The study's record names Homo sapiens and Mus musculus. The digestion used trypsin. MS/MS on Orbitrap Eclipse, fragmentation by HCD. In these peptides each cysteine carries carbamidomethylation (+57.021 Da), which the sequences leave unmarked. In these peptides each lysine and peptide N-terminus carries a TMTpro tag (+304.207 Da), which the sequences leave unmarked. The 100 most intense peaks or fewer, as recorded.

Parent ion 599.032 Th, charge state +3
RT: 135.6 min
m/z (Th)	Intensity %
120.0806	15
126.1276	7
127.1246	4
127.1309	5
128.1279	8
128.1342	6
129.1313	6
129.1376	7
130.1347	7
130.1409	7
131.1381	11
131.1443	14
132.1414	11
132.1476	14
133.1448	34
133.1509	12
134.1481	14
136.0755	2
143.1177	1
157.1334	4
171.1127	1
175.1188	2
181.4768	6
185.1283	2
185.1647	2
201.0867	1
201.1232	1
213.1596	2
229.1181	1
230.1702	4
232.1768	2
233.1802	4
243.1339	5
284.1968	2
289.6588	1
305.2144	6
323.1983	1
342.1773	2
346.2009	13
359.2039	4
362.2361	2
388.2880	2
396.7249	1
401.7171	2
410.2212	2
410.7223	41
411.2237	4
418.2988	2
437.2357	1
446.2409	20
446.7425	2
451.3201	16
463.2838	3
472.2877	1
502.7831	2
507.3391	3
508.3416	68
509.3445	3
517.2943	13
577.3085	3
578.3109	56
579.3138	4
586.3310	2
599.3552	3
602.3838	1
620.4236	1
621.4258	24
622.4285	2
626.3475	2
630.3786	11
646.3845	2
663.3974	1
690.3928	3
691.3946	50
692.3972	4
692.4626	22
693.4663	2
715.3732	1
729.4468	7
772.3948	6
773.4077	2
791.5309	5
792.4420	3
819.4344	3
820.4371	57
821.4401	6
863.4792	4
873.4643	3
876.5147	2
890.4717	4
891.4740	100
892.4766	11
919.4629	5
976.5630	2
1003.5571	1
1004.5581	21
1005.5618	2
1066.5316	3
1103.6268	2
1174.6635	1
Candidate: GTDLEALVAIGK 99%
Modifications: only the fixed ones
Chemical formula: C68[13C]14H141N15[15N]4O24
Intensity explained: 75%
From protein: Neuroblastoma amplified sequence (Nbas, E9Q411)
Location: 608-619
Organism: Mus musculus
Identified fragments:
ion	m/z
reporter ion	126.13
reporter ion	127.12
reporter ion	127.13
reporter ion	128.13
reporter ion	128.13
reporter ion	129.13
reporter ion	129.14
reporter ion	130.13
reporter ion	130.14
reporter ion	131.14
reporter ion	131.14
reporter ion	132.14
reporter ion	132.15
reporter ion	133.14
reporter ion	133.15
reporter ion	134.15
internal VA-CO	143.12
internal AL-CO	157.13
internal VA	171.11
internal AL	185.13
internal LV-CO	185.16
internal EA	201.09
internal DL-CO	201.12
internal LV	213.16
internal DL	229.12
internal LE	243.13
internal ALV	284.20
intact tag	305.21
b1	362.24
y1	451.32
b2	463.28
y2	508.34
y2 M+1	509.34
b3	578.31
b3 M+1	579.31
y3	621.43
y3 M+1	622.43
a4	663.40
b4	691.39
b4 M+1	692.40
y4	692.46
y4 M+1	693.47
y5	791.53
a5	792.44
b5	820.44
b5 M+1	821.44
a6	863.48
b6-H2O	873.46
b6	891.47
b6 M+1	892.48
a7	976.56
b7	1004.56
b7 M+1	1005.56
b8	1103.63
b9	1174.66